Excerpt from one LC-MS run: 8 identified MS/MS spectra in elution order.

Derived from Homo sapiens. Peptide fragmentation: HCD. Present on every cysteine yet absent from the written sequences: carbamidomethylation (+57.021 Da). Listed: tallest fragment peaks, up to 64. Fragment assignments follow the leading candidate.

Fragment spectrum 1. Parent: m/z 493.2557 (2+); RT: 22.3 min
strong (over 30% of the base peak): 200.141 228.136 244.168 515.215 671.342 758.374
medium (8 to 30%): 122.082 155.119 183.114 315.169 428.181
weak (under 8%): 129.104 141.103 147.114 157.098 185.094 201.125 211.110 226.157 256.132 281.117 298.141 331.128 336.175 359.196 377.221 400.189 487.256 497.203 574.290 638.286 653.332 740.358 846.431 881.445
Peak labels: 147.114 y1, 244.168 y2, 359.196 y3, 487.256 y4, 574.290 y5, 671.342 y6, 336.175 y6^2, 758.374 y7, 228.136 b2, 315.169 b3, 129.104 y1-H2O, 226.157 y2-H2O, 653.332 y6-H2O, 740.358 y7-H2O, 211.110 b2-NH3, 298.141 b3-NH3, 200.141 a2, 157.098 internal SP-CO, 183.114 internal IS-H2O, 185.094 internal SP, 201.125 internal IS, 331.128 internal SQD, 400.189 internal SPSQ, 428.181 internal PSQD
Assignment: NISPSQDPK - 0.99
PTMs: none

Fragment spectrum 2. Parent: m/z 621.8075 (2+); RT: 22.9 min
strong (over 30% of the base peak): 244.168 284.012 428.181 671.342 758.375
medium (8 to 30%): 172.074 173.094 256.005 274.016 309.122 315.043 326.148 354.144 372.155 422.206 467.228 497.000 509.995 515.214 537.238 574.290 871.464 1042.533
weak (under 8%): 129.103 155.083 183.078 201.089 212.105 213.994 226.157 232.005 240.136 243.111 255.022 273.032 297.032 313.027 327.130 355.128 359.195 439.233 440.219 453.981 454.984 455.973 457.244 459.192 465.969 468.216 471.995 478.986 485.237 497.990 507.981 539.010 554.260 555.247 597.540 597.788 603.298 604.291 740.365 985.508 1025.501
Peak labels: 244.168 y2, 359.195 y3, 574.290 y5, 671.342 y6, 758.375 y7, 871.464 y8, 985.508 y9, 1042.533 y10, 201.089 b2, 372.155 b4, 485.237 b5, 129.103 y1-H2O, 226.157 y2-H2O, 740.365 y7-H2O, 1025.501 y10-NH3, 183.078 b2-H2O, 354.144 b4-H2O, 355.128 b4-NH3, 467.228 b5-H2O, 468.216 b5-NH3, 554.260 b6-H2O, 555.247 b6-NH3, 173.094 a2, 457.244 a5, 172.074 internal GN, 243.111 internal AGN, 428.181 internal PSQD
Assignment: EAGNISPSQDPK - 0.99
PTMs: none

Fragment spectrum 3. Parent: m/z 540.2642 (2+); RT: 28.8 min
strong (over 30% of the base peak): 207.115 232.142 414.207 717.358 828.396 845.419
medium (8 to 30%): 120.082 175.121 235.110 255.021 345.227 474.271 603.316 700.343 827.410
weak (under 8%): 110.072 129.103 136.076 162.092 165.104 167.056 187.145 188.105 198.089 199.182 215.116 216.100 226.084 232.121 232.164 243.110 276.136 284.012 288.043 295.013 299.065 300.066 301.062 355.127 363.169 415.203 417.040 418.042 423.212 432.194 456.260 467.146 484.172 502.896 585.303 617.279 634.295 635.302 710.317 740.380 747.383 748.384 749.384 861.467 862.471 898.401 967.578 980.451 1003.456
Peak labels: 175.121 y1, 232.142 y2, 345.227 y3, 474.271 y4, 603.316 y5, 717.358 y6, 845.419 y7, 423.212 y7^2, 235.110 b2, 363.169 b3, 215.116 y2-NH3, 456.260 y4-H2O, 585.303 y5-H2O, 827.410 y7-H2O, 828.396 y7-NH3, 414.207 y7-H2O^2, 207.115 a2, 243.110 internal QN, 276.136 internal FQ, 120.082 F immonium
Assignment: SFQNEEIGR - 0.99
PTMs: none

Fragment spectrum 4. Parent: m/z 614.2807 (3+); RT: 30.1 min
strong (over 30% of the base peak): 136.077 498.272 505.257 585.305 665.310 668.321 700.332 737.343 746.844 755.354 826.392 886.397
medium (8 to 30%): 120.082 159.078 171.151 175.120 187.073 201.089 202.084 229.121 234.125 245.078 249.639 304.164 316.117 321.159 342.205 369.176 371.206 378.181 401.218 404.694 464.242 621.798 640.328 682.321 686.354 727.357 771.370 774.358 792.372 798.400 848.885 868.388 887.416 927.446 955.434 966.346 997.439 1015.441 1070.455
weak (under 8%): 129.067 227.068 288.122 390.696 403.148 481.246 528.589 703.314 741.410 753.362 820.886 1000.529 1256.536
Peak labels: 175.120 y1, 304.164 y2, 401.218 y3, 498.272 y4, 249.639 y4^2, 585.305 y5, 700.332 y6, 771.370 y7, 886.397 y8, 1015.441 y9, 505.257 b5, 668.321 b6, 755.354 b7, 378.181 b7^2, 826.392 b8, 955.434 b9, 1070.455 b10, 1256.536 b12, 481.246 y4-NH3, 682.321 y6-H2O, 753.362 y7-H2O, 868.388 y8-H2O, 997.439 y9-H2O, 737.343 b7-H2O, 369.176 b7-H2O^2, 404.694 b8-H2O^2, 640.328 a6, 727.357 a7, 798.400 a8, 927.446 a9, 159.078 internal SA, 187.073 internal DA, 201.089 internal AE, 202.084 internal SGG, 227.068 internal ED-H2O, 245.078 internal ED, 288.122 internal SAE, 316.117 internal AED, 403.148 internal SAED, 120.082 F immonium, 136.077 Y immonium
Assignment: RSGGFYSAEDADSPPER - 0.99
PTMs: none

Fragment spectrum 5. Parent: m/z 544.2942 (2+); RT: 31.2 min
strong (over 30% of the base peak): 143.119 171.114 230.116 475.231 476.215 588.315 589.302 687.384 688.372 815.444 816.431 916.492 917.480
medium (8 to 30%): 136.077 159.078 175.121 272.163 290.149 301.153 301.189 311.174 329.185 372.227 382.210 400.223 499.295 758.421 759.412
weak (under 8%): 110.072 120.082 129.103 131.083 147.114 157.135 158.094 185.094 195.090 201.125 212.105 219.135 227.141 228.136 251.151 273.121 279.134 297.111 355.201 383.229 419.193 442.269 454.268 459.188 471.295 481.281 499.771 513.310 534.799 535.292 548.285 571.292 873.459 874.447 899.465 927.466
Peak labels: 175.121 y1, 290.149 y2, 419.193 y3, 476.215 y4, 589.302 y5, 688.372 y6, 759.412 y7, 816.431 y8, 917.480 y9, 171.114 b2, 272.163 b3, 329.185 b4, 400.223 b5, 499.295 b6, 158.094 y1-NH3, 273.121 y2-NH3, 459.188 y4-NH3, 571.292 y5-H2O, 899.465 y9-H2O, 499.771 y10-H2O^2, 311.174 b4-H2O, 382.210 b5-H2O, 481.281 b6-H2O, 143.119 a2, 301.189 a4, 372.227 a5, 471.295 a6, 535.292 precursor-H2O^2, 131.083 internal TG-CO, 159.078 internal TG, 201.125 internal VT, 212.105 internal TGA-H2O, 228.136 internal GAV, 230.116 internal TGA
Assignment: AVTGAVLGQ[Deamidated]DR - 0.99
PTMs: deamidation on Q9

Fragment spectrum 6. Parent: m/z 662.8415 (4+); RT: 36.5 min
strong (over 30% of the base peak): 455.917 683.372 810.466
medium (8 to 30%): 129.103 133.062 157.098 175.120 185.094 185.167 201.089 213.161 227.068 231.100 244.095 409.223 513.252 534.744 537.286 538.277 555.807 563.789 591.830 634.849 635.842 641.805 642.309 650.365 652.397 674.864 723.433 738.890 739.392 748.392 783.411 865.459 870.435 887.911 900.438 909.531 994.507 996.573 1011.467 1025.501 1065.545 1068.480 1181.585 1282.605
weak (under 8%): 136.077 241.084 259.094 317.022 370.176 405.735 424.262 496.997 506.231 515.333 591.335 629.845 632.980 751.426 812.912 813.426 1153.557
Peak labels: 175.120 y1, 515.333 y4, 652.397 y5, 723.433 y6, 810.466 y7, 405.735 y7^2, 909.531 y8, 996.573 y9, 555.807 y10^2, 591.335 y11^2, 634.849 y12^2, 683.372 y13^2, 455.917 y13^3, 783.411 y15^2, 642.309 b11^2, 870.435 b16^2, 674.864 y13-NH3^2, 738.890 y14-H2O^2, 739.392 y14-NH3^2, 1065.545 b9-H2O, 157.098 internal PS-CO, 185.094 internal PS, 201.089 internal AE, 244.095 internal DQ, 370.176 internal PSAN
Assignment: [Acetyl]-LRLKDDQDGAEPSANSVSAHNLLR - 0.90
PTMs: acetylation on the N-terminus

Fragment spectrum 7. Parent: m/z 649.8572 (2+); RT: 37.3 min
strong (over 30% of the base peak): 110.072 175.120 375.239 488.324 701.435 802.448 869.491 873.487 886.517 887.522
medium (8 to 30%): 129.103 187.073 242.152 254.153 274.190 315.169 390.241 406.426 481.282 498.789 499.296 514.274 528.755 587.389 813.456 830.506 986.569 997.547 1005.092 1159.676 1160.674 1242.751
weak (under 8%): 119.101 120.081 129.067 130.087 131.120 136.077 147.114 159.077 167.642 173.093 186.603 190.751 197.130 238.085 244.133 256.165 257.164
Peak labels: 175.120 y1, 274.190 y2, 375.239 y3, 488.324 y4, 587.389 y5, 701.435 y6, 886.517 y8, 257.164 y2-NH3, 869.491 y8-NH3, 997.547 y9-NH3, 498.789 y9-H2O^2
Assignment: [Acetyl]-ELQGQNVLTVR - 0.90
PTMs: acetylation on the N-terminus

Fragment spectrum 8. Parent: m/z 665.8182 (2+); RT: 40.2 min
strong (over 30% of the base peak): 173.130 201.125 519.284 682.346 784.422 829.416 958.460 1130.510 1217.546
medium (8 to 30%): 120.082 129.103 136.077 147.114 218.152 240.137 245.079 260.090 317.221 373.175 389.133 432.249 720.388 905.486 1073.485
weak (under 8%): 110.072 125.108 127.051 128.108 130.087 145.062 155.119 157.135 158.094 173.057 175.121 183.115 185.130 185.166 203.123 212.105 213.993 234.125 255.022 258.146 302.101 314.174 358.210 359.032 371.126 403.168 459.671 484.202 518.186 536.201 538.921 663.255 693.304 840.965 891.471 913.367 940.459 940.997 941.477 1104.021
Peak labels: 147.114 y1, 218.152 y2, 317.221 y3, 432.249 y4, 519.284 y5, 682.346 y6, 829.416 y7, 958.460 y8, 1073.485 y9, 1130.510 y10, 1217.546 y11, 201.125 b2, 258.146 b3, 373.175 b4, 129.103 y1-H2O, 130.087 y1-NH3, 183.115 b2-H2O, 240.137 b3-H2O, 173.130 a2, 127.051 internal SG-H2O, 145.062 internal SG, 173.057 internal GD, 245.079 internal DE, 260.090 internal SGD, 302.101 internal GDE, 389.133 internal SGDE, 120.082 F immonium, 136.077 Y immonium
Assignment: LSGDEFYSDVAK - 0.99
PTMs: none